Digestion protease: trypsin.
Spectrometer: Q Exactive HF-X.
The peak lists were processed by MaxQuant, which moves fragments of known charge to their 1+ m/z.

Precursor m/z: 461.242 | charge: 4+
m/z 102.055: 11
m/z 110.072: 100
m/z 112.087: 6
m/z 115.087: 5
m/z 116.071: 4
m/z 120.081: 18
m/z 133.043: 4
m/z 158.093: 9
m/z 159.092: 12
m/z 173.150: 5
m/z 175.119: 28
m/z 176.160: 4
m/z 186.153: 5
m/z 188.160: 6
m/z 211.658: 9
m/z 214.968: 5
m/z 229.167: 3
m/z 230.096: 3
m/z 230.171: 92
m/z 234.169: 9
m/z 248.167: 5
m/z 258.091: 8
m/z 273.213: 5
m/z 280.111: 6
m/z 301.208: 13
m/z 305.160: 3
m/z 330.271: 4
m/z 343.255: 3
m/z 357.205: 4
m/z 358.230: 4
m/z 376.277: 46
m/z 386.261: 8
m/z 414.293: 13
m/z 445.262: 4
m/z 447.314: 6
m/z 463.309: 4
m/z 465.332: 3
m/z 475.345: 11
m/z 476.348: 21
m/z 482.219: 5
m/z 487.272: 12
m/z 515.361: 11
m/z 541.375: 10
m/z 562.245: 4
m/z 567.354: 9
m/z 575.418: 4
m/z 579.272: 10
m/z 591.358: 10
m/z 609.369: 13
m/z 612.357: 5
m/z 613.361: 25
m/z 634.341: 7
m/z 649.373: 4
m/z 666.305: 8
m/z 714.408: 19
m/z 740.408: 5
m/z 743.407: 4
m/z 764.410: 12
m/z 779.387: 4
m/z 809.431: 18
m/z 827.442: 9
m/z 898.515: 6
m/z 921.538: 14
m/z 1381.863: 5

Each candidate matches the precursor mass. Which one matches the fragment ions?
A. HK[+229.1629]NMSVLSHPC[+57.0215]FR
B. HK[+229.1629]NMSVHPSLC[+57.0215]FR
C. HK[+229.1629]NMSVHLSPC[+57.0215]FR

C, peptide HK[+229.1629]NMSVHLSPC[+57.0215]FR. Totals of matched b and y ions: 7 for A, 7 for B and 9 for C.

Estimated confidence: 0.99
Fragment ions:
* 110.07 = imm(H)
* 112.09 = imm(R-17)
* 120.08 = imm(F)
* 133.04 = imm(C(cam))
* 158.09 = y1-17
* 175.12 = y1
* 230.17 = tag ion
* 248.17 = b2^2
* 305.16 = y2-17
* 482.22 = y3
* 562.25 = y4-17
* 579.27 = y4
* 591.36 = b3-18
* 609.37 = b3
* 666.31 = y5
* 740.41 = b4
* 779.39 = y6
* 809.43 = b5-18
* 827.44 = b5